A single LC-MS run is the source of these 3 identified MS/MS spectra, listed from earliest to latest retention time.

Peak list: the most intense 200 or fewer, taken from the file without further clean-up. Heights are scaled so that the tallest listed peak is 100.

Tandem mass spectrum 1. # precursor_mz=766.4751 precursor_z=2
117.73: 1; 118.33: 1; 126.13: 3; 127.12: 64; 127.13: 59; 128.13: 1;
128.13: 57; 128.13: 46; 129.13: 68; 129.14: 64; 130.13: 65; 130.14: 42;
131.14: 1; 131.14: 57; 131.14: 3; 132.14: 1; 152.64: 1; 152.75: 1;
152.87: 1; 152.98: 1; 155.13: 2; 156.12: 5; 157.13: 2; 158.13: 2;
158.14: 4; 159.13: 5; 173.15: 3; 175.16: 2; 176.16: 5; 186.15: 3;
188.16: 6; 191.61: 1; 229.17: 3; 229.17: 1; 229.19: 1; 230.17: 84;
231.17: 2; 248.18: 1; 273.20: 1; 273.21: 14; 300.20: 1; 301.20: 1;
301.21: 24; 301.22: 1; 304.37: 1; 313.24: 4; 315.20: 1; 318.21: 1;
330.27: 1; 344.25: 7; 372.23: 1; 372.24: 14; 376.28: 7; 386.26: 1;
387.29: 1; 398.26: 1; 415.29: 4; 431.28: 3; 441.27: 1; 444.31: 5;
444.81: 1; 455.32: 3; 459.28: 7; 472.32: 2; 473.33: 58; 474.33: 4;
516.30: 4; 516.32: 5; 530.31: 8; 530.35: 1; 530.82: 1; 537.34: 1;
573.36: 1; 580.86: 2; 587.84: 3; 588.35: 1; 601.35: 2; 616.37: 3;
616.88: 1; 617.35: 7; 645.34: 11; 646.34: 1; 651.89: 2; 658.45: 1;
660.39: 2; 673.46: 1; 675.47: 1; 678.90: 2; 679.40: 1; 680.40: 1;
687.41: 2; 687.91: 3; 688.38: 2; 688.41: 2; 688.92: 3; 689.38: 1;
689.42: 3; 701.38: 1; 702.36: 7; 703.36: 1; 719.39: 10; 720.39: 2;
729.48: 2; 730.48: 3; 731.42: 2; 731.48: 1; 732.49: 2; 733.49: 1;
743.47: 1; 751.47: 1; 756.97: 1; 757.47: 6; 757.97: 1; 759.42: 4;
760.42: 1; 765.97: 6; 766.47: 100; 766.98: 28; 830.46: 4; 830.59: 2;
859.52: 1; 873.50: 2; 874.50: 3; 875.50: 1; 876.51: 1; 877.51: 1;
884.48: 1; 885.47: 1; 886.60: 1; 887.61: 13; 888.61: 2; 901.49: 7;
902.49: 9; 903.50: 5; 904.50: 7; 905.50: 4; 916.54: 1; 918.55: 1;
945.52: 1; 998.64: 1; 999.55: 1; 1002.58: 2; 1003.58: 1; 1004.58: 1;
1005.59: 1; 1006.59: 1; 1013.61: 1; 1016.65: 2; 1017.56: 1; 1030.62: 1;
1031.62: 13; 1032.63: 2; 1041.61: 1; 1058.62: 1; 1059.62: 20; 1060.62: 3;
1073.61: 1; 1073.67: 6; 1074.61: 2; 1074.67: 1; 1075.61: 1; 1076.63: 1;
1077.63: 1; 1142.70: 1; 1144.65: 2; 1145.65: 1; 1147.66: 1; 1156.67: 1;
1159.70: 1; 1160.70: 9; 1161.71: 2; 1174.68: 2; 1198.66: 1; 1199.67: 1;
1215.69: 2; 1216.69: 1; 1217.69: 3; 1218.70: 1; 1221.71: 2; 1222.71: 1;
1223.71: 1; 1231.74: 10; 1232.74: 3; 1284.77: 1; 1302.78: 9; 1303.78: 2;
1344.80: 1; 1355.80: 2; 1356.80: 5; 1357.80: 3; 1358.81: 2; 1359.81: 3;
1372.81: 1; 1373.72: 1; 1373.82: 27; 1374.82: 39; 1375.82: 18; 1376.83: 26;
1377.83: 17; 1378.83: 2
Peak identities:
376.28,y1 +K[+229.1629]
473.33,y2 +P
830.59,y3 +K[+229.1629]
887.61,y4 +G
444.31,y4^2
1016.65,y5 +E
1073.67,y6 +G
537.34,y6^2
1160.70,y7 +S
580.86,y7^2
1231.74,y8 +A
616.37,y8^2
301.21,b1 +[+229.1629]-A
372.24,b2 +A
459.28,b3 +S
516.30,b4 +G
645.34,b5 +E
702.36,b6 +G
1059.62,b7 +K[+229.1629]
530.31,b7^2
1156.67,b8 +P
455.32,y2-18
998.64,y5-18
1142.70,y7-18
441.27,b3-18
1041.61,b7-18
273.21,a1
344.25,a2
431.28,a3
617.35,a5
1031.62,a7
757.47,precursor-18^2
766.47,precursor^2
601.35,internal-GEGK[+229.1629]
230.17,tag ion
126.13,reporter ion
127.12,reporter ion
127.13,reporter ion
128.13,reporter ion
128.13,reporter ion
128.13,reporter ion
129.13,reporter ion
129.14,reporter ion
130.13,reporter ion
130.14,reporter ion
131.14,reporter ion
131.14,reporter ion
131.14,reporter ion
132.14,reporter ion+i
231.17,tag ion+i
444.81,y4^2+i
474.33,y2+i
530.82,b7^2+i
616.88,y8^2+i
646.34,b5+i
703.36,b6+i
757.97,precursor-18^2+i
766.98,precursor^2+i
888.61,y4+i
1032.63,a7+i
1060.62,b7+i
1074.67,y6+i
1161.71,y7+i
1232.74,y8+i
Sequence: [+229.1629]-AASGEGK[+229.1629]PK[+229.1629] 0.99
Formula: C59[13C]12H121N14[15N]3O19; Error: +1.2 ppm; Protein: Histone H1.3 (H1-3, P16402); Position in protein: 112-120; Species: Homo sapiens

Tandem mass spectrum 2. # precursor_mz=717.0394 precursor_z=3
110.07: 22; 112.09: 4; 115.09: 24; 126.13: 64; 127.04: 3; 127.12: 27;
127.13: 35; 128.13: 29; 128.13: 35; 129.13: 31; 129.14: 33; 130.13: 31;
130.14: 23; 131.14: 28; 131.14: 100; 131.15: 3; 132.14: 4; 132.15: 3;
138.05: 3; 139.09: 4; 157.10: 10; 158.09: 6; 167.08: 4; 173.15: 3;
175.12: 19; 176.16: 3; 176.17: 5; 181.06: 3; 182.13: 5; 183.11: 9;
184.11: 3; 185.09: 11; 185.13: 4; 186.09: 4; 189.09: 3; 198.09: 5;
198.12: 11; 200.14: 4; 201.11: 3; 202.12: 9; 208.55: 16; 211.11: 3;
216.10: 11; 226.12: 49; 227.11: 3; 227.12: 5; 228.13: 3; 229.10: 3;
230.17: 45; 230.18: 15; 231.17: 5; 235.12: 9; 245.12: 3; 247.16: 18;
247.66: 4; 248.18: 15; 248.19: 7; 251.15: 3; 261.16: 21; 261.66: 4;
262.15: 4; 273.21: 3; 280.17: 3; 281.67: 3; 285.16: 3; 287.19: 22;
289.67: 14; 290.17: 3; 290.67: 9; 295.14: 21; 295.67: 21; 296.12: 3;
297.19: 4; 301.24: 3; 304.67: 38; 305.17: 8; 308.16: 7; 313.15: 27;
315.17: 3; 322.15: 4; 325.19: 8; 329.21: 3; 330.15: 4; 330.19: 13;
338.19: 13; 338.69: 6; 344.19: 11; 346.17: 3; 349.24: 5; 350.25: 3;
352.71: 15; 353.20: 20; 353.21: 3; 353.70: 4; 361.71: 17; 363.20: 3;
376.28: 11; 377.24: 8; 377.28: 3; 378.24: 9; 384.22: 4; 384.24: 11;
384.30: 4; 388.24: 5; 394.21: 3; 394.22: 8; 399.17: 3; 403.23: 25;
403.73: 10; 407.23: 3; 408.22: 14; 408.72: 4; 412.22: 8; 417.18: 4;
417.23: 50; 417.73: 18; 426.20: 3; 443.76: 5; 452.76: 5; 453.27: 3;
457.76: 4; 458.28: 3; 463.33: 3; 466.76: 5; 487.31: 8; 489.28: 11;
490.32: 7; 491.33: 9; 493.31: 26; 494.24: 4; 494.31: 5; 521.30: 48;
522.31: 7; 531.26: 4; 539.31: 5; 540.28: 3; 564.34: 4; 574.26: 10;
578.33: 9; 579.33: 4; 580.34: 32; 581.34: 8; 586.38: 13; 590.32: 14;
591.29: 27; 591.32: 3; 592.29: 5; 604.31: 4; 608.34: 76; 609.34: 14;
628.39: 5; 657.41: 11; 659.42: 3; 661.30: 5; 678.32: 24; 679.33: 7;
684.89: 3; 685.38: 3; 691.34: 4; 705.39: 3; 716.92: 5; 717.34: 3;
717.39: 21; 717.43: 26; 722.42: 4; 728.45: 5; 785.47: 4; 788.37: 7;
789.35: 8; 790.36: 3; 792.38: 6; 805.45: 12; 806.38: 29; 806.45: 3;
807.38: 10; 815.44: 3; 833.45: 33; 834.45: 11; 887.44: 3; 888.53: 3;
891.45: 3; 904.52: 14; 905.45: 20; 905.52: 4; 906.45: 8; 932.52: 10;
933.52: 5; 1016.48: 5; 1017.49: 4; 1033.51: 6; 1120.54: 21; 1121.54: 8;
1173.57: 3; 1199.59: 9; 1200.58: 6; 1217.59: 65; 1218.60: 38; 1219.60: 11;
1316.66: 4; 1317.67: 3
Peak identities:
175.12,y1 +R
262.15,y2 +S
363.20,y3 +T
494.24,y4 +M
591.29,y5 +P
678.32,y6 +S
806.38,y7 +Q
905.45,y8 +V
1033.51,y9 +Q
1120.54,y10 +S
1217.59,y11 +P
1316.66,y12 +V
287.19,b1 +[+229.1629]-G
384.24,b2 +P
521.30,b3 +H
261.16,b3^2
608.34,b4 +S
304.67,b4^2
705.39,b5 +P
353.20,b5^2
833.45,b6 +Q
417.23,b6^2
932.52,b7 +V
466.76,b7^2
158.09,y1-17
245.12,y2-17
346.17,y3-17
574.26,y5-17
661.30,y6-17
788.37,y7-18
789.35,y7-17
887.44,y8-18
1016.48,y9-17
1199.59,y11-18
590.32,b4-18
295.67,b4-18^2
344.19,b5-18^2
815.44,b6-18
408.22,b6-18^2
457.76,b7-18^2
493.31,a3
580.34,a4
805.45,a6
904.52,a7
157.10,internal-SP-28
167.08,internal-SP-18
185.09,internal-SP
189.09,internal-TS
198.09,internal-SQ-18
198.12,internal-PQ-28
200.14,internal-QV-28
201.11,internal-PM-28
216.10,internal-SQ
226.12,internal-PQ
228.13,internal-QV
229.10,internal-PM
235.12,internal-PH
295.14,internal-SPQ-18
313.15,internal-SPQ
315.17,internal-SQV
322.15,internal-PHS
325.19,internal-PQV
330.15,internal-PMT
412.22,internal-SPQV
417.18,internal-SPMT
540.28,internal-PSQVQ
110.07,H immonium
112.09,R-17 immonium
230.17,tag ion
126.13,reporter ion
127.12,reporter ion
127.13,reporter ion
128.13,reporter ion
128.13,reporter ion
129.13,reporter ion
129.14,reporter ion
130.13,reporter ion
130.14,reporter ion
131.14,reporter ion
131.14,reporter ion
131.15,reporter ion
132.14,reporter ion+i
132.15,reporter ion+i
227.12,internal-PQ+i
231.17,tag ion+i
261.66,b3^2+i
305.17,b4^2+i
353.70,b5^2+i
408.72,b6-18^2+i
417.73,b6^2+i
494.31,a3+i
522.31,b3+i
581.34,a4+i
592.29,y5+i
609.34,b4+i
679.33,y6+i
790.36,y7-17+i
806.45,a6+i
807.38,y7+i
834.45,b6+i
905.52,a7+i
906.45,y8+i
933.52,b7+i
1017.49,y9-17+i
1121.54,y10+i
1218.60,y11+i
1219.60,y11+2i
1317.67,y12+i
Sequence: [+229.1629]-GPHSPQVPSQVQSPMTSR 0.99
Formula: C88[13C]4H150N27[15N]O29S; Error: +0.7 ppm; Protein: Signal-induced proliferation-associated 1-like protein 1 (SIPA1L1, O43166); Position in protein: 1075-1092; Species: Homo sapiens

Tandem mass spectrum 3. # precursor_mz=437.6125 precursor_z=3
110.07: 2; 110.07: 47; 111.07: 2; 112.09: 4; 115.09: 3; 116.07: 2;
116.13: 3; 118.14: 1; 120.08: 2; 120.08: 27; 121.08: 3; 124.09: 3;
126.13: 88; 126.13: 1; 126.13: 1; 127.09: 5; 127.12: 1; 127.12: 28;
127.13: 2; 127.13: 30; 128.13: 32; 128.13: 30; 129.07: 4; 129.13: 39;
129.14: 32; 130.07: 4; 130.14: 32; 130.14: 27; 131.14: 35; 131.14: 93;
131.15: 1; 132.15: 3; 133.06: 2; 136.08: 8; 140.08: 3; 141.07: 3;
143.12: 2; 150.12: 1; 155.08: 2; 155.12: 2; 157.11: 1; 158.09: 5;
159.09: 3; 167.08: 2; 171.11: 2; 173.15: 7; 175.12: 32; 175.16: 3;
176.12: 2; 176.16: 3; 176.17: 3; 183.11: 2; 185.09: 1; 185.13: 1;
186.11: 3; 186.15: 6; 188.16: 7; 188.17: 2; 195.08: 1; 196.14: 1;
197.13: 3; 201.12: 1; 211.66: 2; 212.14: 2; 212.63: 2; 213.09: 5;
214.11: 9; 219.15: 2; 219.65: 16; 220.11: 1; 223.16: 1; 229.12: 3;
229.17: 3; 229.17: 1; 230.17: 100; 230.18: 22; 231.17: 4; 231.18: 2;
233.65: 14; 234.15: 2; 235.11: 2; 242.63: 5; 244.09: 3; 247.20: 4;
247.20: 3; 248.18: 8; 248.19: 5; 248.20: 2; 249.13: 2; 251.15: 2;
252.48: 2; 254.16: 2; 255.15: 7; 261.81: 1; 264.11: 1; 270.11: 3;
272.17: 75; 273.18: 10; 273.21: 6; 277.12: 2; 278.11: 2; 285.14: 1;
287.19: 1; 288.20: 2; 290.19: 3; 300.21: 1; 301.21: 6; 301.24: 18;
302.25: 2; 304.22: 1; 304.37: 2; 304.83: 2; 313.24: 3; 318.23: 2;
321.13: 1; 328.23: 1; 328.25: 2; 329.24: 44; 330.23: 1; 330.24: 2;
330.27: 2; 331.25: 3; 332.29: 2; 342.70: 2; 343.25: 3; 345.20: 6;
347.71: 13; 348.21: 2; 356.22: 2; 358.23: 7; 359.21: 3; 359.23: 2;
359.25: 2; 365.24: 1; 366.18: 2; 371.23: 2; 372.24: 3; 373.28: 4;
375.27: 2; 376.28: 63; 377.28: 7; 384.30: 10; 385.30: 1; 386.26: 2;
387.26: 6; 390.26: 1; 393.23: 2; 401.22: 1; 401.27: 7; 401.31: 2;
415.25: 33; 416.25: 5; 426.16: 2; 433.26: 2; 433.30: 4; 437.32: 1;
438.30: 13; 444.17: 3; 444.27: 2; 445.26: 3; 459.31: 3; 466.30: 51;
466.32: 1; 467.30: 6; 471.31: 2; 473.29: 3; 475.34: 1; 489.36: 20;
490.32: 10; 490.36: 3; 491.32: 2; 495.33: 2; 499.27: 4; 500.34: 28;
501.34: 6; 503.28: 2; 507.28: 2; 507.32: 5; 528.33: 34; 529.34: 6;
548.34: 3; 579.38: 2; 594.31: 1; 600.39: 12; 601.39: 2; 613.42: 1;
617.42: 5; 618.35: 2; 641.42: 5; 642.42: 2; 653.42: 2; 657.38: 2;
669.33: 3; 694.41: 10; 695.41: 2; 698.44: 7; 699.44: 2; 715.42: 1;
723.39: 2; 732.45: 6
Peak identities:
376.28,y1 +K[+229.1629]
489.36,y2 +L
617.42,y3 +Q
732.45,y4 +D
329.24,b1 +[+229.1629]-V
466.30,b2 +H
233.65,b2^2
579.38,b3 +L
290.19,b3^2
694.41,b4 +D
347.71,b4^2
359.25,y1-17
600.39,y3-17
715.42,y4-17
301.24,a1
366.18,internal-HLD
110.07,H immonium
230.17,tag ion
126.13,reporter ion
126.13,reporter ion
126.13,reporter ion
127.12,reporter ion
127.12,reporter ion
127.13,reporter ion
127.13,reporter ion
128.13,reporter ion
128.13,reporter ion
129.13,reporter ion
129.14,reporter ion
130.14,reporter ion
130.14,reporter ion
131.14,reporter ion
131.14,reporter ion
131.15,reporter ion
111.07,H immonium+i
132.15,reporter ion+i
231.17,tag ion+i
234.15,b2^2+i
302.25,a1+i
330.24,b1+i
348.21,b4^2+i
377.28,y1+i
467.30,b2+i
490.36,y2+i
601.39,y3-17+i
695.41,b4+i
Sequence: [+229.1629]-VHLDQLK[+229.1629] 0.99
Formula: C54[13C]8H105N13[15N]2O15; Error: +2.5 ppm; Protein: Sorting nexin-25 (SNX25, Q9H3E2); Position in protein: 830-836; Species: Homo sapiens

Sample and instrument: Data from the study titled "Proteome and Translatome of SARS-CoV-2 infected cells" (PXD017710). The sample under study is from Homo sapiens. Peptides were generated by digestion with trypsin. Acquired on Q Exactive HF with HCD.